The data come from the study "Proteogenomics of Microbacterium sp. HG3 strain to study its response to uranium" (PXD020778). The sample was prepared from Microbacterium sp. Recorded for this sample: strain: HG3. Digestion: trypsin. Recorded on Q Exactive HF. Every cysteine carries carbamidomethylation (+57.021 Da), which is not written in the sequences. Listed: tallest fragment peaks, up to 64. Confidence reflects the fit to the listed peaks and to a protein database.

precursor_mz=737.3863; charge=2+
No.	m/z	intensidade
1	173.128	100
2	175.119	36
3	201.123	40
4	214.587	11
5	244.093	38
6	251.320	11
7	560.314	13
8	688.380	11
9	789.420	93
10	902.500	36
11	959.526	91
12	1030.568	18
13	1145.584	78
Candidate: SLQDAGLTQTNVAR
Match confidence: 0.99
PTMs: none; Monoisotopic mass: 1472.7583 Da; Cleavages seen: 8 of 13; Observed mass: 1472.758 Da
Ion assignments:
a2	173.13
y1	175.12
b2	201.12
QD internal	244.09
y5	560.31
y7	789.42
y8	902.50
y9	959.53
y10	1030.57
y11	1145.58